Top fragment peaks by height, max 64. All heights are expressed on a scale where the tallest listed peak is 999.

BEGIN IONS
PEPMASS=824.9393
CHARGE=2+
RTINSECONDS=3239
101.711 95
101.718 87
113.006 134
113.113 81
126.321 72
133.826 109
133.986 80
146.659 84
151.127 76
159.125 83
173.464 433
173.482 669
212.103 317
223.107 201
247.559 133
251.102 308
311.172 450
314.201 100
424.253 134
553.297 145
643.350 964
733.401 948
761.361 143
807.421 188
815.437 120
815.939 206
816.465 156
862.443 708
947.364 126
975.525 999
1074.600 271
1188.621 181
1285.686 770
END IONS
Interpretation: SYIPNVIEPSFGLGR (prob. 0.99)
PTMs: none; Theoretical neutral mass: 1647.8621 Da; Matched intensity: 67%; Bond coverage: 6 of 14; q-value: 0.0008; Protein match: glycine--tRNA ligase (grs1, B6K0F9); Location: 491-505; Stretches of unproven order: S1-Y2, P4-N5, P9-R15
Fragment ions:
212.10: int. PN
223.11: a(2)
251.10: b(2)
311.17: int. PNV
424.25: int. IPNV
553.30: int. PNVIE
643.35: y(12)(2+)
733.40: y(7)
815.94: precursor-H2O(2+)
862.44: y(8)
975.53: y(9)
1074.60: y(10)
1285.69: y(12)

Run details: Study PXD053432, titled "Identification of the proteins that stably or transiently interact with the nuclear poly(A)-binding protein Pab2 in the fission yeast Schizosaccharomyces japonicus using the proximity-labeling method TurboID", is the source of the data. Taxonomy: Schizosaccharomyces japonicus. Cells lysed in RIPA buffer; biotinylated proteins captured on streptavidin beads, trypsin-digested, desalted on SOLAµ plates; label-free nanoLC-MS/MS (Easy-nLC 1200, 60-min C18 gradient) on Orbitrap Fusion; MaxQuant search. Sample conditions: material: vegetative cells; genotype: parental strain (untagged); treatment: no bait (parental control); extract: streptavidin enrichment of biotinylated proteins. The proteins underwent trypsin digestion. Instrument and fragmentation method: Orbitrap Fusion, HCD.